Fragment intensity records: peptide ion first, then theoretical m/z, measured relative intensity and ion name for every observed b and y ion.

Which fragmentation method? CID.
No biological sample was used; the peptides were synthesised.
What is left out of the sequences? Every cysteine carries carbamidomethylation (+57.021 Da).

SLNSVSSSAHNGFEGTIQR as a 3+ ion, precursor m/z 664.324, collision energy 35
• 952.466  2.0 (y18(2+))
• 908.927  3.0 (b18(2+))
• 895.924  63.0 (y17(2+))
• 850.442  1.0 (y7)
• 844.897  4.0 (b17(2+))
• 838.903  7.0 (y16(2+))
• 795.387  22.0 (y15(2+))
• 788.355  2.0 (b16(2+))
• 745.853  100.0 (y14(2+))
• 737.831  8.0 (b15(2+))
• 709.321  10.0 (b14(2+))
• 703.373  11.0 (y6)
• 702.337  16.0 (y13(2+))
• 658.821  2.0 (y12(2+))
• 644.799  14.0 (b13(2+))
• 615.305  6.0 (y11(2+))
• 588.299  4.0 (b6)
• 579.786  3.0 (y10(2+))
• 574.331  13.0 (y5)
• 571.265  3.0 (b12(2+))
• 542.755  10.0 (b11(2+))
• 517.309  2.0 (y4)
• 511.257  2.0 (y9(2+))
• 501.267  9.0 (b5)
• 454.235  1.0 (y8(2+))
• 425.725  1.0 (y7(2+))
• 416.262  2.0 (y3)
• 402.198  3.0 (b4)
• 352.190  1.0 (y6(2+))
• 315.166  2.0 (b3)
• 303.178  4.0 (y2)
• 201.123  2.0 (b2)

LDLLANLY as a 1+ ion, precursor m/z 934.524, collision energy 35
• 753.451  100.0 (b7)
• 706.413  4.0 (y6)
• 640.366  22.2 (b6)
• 593.329  4.0 (y5)
• 526.324  8.1 (b5)
• 480.245  5.1 (y4)
• 455.286  2.0 (b4)
• 409.208  1.0 (y3)
• 342.202  3.0 (b3)

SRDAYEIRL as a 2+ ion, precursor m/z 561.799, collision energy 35
• 879.457  18.0 (y7)
• 835.394  11.0 (b7)
• 764.430  17.0 (y6)
• 722.310  100.0 (b6)
• 693.393  6.0 (y5)
• 593.268  8.0 (b5)
• 530.330  7.0 (y4)
• 518.283  2.0 (y8(2+))
• 496.251  42.0 (b8(2+))
• 430.204  4.0 (b4)
• 401.287  97.0 (y3)
• 359.167  14.0 (b3)
• 288.203  24.0 (y2)
• 244.140  5.0 (b2)

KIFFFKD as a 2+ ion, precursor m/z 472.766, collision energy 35
• 816.429  69.0 (y6)
• 811.487  11.0 (b6)
• 703.345  100.0 (y5)
• 683.392  59.0 (b5)
• 556.277  23.0 (y4)
• 536.323  11.0 (b4)
• 409.208  18.0 (y3)
• 408.718  2.0 (y6(2+))
• 406.247  9.0 (b6(2+))
• 389.255  24.0 (b3)
• 342.199  2.0 (b5(2+))
• 278.642  2.0 (y4(2+))
• 262.140  13.0 (y2)
• 242.186  12.0 (b2)

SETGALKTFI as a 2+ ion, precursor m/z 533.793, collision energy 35
• 935.483  79.0 (b9)
• 850.503  100.0 (y8)
• 788.415  29.0 (b8)
• 749.456  48.0 (y7)
• 692.434  17.0 (y6)
• 687.367  20.0 (b7)
• 621.397  52.0 (y5)
• 559.272  26.0 (b6)
• 508.313  55.0 (y4)
• 490.277  8.0 (y9(2+))
• 468.245  30.0 (b9(2+))
• 446.188  25.0 (b5)
• 425.755  37.0 (y8(2+))
• 394.711  1.0 (b8(2+))
• 380.218  14.0 (y3)
• 375.151  3.0 (b4)
• 318.130  18.0 (b3)
• 279.170  22.0 (y2)
• 217.082  45.0 (b2)

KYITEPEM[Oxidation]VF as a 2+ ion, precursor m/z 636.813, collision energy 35
• 1107.539  23.0 (b9)
• 1008.471  33.0 (b8)
• 981.460  2.0 (y8)
• 868.376  21.0 (y7)
• 861.435  6.0 (b7)
• 767.328  9.0 (y6)
• 554.273  100.0 (b9(2+))
• 541.233  7.0 (y4)
• 506.297  18.0 (b4)
• 504.739  31.0 (b8(2+))
• 412.190  6.0 (y3)
• 405.250  27.0 (b3)
• 292.166  3.0 (b2)
• 265.155  10.0 (y2)

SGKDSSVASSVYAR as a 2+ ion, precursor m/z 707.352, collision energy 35
• 1239.585  4.0 (b13)
• 1168.548  4.0 (b12)
• 1141.548  43.0 (y11)
• 1026.521  44.0 (y10)
• 1005.485  6.0 (b11)
• 939.489  35.0 (y9)
• 906.416  5.0 (b10)
• 852.457  36.0 (y8)
• 819.384  8.0 (b9)
• 753.389  100.0 (y7)
• 732.352  14.0 (b8)
• 682.352  50.0 (y6)
• 663.836  5.0 (y13(2+))
• 661.315  31.0 (b7)
• 635.325  31.0 (y12(2+))
• 620.296  1.0 (b13(2+))
• 595.320  21.0 (y5)
• 584.778  3.0 (b12(2+))
• 562.247  14.0 (b6)
• 508.288  8.0 (y4)
• 475.215  11.0 (b5)
• 410.196  4.0 (b9(2+))
• 409.219  15.0 (y3)
• 388.183  22.0 (b4)
• 331.161  1.0 (b7(2+))
• 273.156  6.0 (b3)
• 246.156  3.0 (y2)

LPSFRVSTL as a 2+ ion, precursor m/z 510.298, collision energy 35
• 906.504  7.0 (y8)
• 888.494  3.0 (b8)
• 809.452  25.0 (y7)
• 787.446  5.0 (b7)
• 722.420  3.0 (y6)
• 700.414  3.0 (b6)
• 601.346  3.0 (b5)
• 575.351  3.0 (y5)
• 453.756  100.0 (y8(2+))
• 445.245  3.0 (b4)
• 444.751  11.0 (b8(2+))
• 405.229  3.0 (y7(2+))
• 233.150  3.0 (y2)
• 211.144  7.0 (b2)

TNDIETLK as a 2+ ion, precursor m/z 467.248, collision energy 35
• 832.441  5.0 (y7)
• 787.383  2.0 (b7)
• 718.398  100.0 (y6)
• 603.371  26.0 (y5)
• 573.251  3.0 (b5)
• 490.287  36.0 (y4)
• 444.209  7.0 (b4)
• 416.724  5.0 (y7(2+))
• 361.245  16.0 (y3)
• 331.125  17.0 (b3)
• 260.197  3.0 (y2)
• 216.098  29.0 (b2)
• 147.113  4.0 (y1)

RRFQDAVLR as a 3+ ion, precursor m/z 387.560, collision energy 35
• 848.462  3.0 (y7)
• 701.394  2.0 (y6)
• 573.336  17.0 (y5)
• 502.785  21.0 (y8(2+))
• 493.780  47.0 (b8(2+))
• 460.278  8.0 (b3)
• 458.309  66.0 (y4)
• 437.238  39.0 (b7(2+))
• 352.185  100.0 (b5(2+))
• 351.201  2.0 (y6(2+))
• 313.210  2.0 (b2)
• 294.672  7.0 (b4(2+))
• 288.203  24.0 (y2)
• 230.643  2.0 (b3(2+))
• 229.658  2.0 (y4(2+))
• 194.139  1.0 (y3(2+))
• 175.119  26.0 (y1)
• 157.108  4.0 (b2(2+))